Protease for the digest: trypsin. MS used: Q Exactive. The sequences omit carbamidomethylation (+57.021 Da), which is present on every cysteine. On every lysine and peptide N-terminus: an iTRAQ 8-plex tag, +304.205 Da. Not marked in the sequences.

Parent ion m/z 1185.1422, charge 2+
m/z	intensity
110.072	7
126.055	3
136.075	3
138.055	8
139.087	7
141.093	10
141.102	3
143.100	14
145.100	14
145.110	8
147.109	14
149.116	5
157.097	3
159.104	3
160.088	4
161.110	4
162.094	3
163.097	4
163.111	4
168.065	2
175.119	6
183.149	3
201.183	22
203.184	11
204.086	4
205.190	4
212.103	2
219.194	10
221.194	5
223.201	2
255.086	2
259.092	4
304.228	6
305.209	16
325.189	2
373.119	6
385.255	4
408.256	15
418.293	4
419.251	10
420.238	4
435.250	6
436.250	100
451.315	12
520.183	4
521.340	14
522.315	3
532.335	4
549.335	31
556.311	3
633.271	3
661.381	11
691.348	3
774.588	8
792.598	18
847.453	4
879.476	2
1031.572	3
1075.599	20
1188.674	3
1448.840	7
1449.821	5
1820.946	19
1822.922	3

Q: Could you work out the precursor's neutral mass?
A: The calculation (m/z − 1.00728) × 2 returns 2368.270 Da.

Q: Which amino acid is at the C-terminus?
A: R (arginine).

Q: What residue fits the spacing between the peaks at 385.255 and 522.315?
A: It works out to 137.060, which fits histidine (H) (residue mass 137.059).

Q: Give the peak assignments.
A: 175.119 y(1) +R; 385.255 y(3) +PI; 522.315 y(4) +H; 879.476 y(7) +QTQ; 1075.599 y(9) +PV; 1188.674 y(10) +I; 1448.840 y(12) +FL; 1820.946 y(15) +PCD; 436.250 b(1) +M; 549.335 b(2) +I; 408.256 a(1); 521.340 a(2); 325.189 int. PVQ; 373.119 int. PCD; 520.183 int. PCDF; 633.271 int. PCDFL; 691.348 int. PVQTQH; 110.072 imm. H; 305.209 tag ion

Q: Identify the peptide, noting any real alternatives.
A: MIPCDFLIPVQTQHPIR 99%

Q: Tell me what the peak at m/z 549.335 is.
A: m/z 549.335 is b(2): the first 2 residues (MI), charge 1+.

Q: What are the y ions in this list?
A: y1, y3, y4, y7, y9, y10, y12 and y15.

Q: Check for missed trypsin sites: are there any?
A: Missed sites: 0.